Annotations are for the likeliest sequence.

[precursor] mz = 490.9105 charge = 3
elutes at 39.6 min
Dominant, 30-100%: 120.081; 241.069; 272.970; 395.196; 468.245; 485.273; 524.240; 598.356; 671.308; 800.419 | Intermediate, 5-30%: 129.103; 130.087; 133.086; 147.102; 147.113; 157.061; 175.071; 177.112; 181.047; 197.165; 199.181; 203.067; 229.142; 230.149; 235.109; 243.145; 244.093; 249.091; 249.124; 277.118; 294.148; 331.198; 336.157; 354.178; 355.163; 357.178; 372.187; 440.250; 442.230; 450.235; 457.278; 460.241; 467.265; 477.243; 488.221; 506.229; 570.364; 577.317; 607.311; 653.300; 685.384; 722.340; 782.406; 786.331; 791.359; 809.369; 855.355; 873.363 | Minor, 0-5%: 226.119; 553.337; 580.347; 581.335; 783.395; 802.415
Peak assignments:
- Imm-F, 120.081
- y_1-H2O, 129.103
- y_1-NH3, 130.087
- y_1, 147.113
- internal SD-CO, 175.071
- internal SD, 203.067
- b_2-NH3, 226.119
- y_2-CH4SO, 230.149
- b_2, 243.145
- internal NE, 244.093
- internal TM[+15.9949], 249.091
- y_2-NH3, 277.118
- y_2, 294.148
- y_3-CH4SO, 331.198
- y_5²⁺, 336.157
- b_3-H2O, 354.178
- b_3-NH3, 355.163
- internal NEI, 357.178
- b_3, 372.187
- y_3, 395.196
- a_4, 457.278
- y_4-CH4SO, 460.241
- b_4-H2O, 467.265
- b_4-NH3, 468.245
- b_4, 485.273
- y_4-H2O, 506.229
- y_4, 524.240
- a_5, 570.364
- b_5-H2O, 580.347
- b_5-NH3, 581.335
- b_5, 598.356
- y_5-CH4SO, 607.311
- y_5-H2O, 653.300
- y_5, 671.308
- b_6, 685.384
- y_6-CH4SO, 722.340
- b_7-H2O, 782.406
- b_7-NH3, 783.395
- y_6, 786.331
- b_7, 800.419
- y_7-CH4SO, 809.369
- y_7-H2O, 855.355
- y_7, 873.363
Candidates, best first:
#1 KNEILSDFETM[+15.9949]K 0.99
Modifications: oxidation on M11 | Formula: C63H103N15O23S | Monoisotopic mass: 1469.7072 Da | Error: +1.7 ppm | Backbone bonds with an ion: 10 of 11 | Organism: Homo sapiens | Precursor neutral mass: 1469.710 Da

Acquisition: Species: Homo sapiens. Enzymatic digestion was performed using trypsin. Precursor fragmentation: HCD.